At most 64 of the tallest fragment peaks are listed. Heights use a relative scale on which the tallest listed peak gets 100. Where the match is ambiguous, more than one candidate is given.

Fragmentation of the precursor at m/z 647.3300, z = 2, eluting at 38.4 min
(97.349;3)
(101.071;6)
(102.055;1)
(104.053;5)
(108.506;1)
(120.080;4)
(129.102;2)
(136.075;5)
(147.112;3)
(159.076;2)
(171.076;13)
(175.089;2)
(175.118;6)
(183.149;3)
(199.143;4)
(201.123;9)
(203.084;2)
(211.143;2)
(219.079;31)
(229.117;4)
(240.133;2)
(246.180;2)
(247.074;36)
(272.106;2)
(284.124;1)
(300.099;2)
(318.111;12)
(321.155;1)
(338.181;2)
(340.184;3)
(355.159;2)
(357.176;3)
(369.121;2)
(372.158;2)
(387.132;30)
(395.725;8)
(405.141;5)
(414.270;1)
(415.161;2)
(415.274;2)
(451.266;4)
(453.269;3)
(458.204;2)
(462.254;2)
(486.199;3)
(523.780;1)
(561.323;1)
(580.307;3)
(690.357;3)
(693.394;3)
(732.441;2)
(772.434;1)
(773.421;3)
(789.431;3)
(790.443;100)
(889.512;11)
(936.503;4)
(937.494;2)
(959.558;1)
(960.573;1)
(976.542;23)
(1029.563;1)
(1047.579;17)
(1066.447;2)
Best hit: DMASVPLELYR
Match confidence: 99%
PTMs: none
Precursor error: +1.5 ppm
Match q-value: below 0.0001
Protein: Collagen alpha-2(VI) chain (COL6A2, A0A8C0T5Q7)
Position in protein: 211-221
Fragment assignments: 175.118: y1 +R, 338.181: y2 +Y, 451.266: y3 +L, 580.307: y4 +E, 693.394: y5 +L, 790.443: y6 +P, 395.725: y6++, 889.512: y7 +V, 976.542: y8 +S, 1047.579: y9 +A, 247.074: b2 +DM, 318.111: b3 +A, 405.141: b4 +S, 321.155: y2-NH3, 772.434: y6-H2O, 773.421: y6-NH3, 1029.563: y9-H2O, 300.099: b3-H2O, 387.132: b4-H2O, 486.199: b5-H2O, 219.079: a2, 159.076: int(AS), 175.089: int(MA-CO), 183.149: int(PL-CO), 203.084: int(MA), 211.143: int(PL), 340.184: int(PLE), 453.269: int(PLEL), 102.055: immonium E, 104.053: immonium M, 136.075: immonium Y
Looks chimeric with: DLQFVEVTDVK/2 at m/z 646.85, with 147.112: y1, 229.117: b2, 246.180: y2, 357.176: b3, 462.254: y4, 561.323: y5, 789.431: y7, 936.503: y8

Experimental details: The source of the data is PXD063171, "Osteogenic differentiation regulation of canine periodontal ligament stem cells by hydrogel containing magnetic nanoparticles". Taxonomy: Canis lupus lupus. Sample conditions: material: periodontal ligament stem cells. Digested with trypsin. Spectra were acquired on Q Exactive.